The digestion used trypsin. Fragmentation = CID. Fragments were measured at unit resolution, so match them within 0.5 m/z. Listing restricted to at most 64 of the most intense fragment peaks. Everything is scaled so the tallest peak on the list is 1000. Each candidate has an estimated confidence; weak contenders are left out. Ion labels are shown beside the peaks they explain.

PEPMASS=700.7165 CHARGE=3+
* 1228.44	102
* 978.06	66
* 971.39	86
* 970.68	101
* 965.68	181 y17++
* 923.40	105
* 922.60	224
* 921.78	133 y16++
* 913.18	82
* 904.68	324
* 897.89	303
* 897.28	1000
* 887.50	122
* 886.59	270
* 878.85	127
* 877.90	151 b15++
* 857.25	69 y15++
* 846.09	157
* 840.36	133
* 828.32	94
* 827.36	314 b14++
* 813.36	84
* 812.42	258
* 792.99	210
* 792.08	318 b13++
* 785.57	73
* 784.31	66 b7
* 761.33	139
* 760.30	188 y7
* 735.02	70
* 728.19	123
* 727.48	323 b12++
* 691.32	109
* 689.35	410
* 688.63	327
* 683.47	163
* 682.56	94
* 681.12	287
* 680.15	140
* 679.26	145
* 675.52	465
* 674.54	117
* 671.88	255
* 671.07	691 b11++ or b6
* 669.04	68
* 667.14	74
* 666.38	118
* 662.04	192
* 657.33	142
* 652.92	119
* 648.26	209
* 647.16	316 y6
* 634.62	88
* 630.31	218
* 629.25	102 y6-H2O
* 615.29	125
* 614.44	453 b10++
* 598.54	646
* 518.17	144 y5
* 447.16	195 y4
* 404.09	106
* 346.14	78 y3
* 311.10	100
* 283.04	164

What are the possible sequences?
[Carbamidomethyl]-LSEVANLWKELLEATAQK (prob. 90%)

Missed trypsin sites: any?
Yes; the enzyme missed 1, after K9.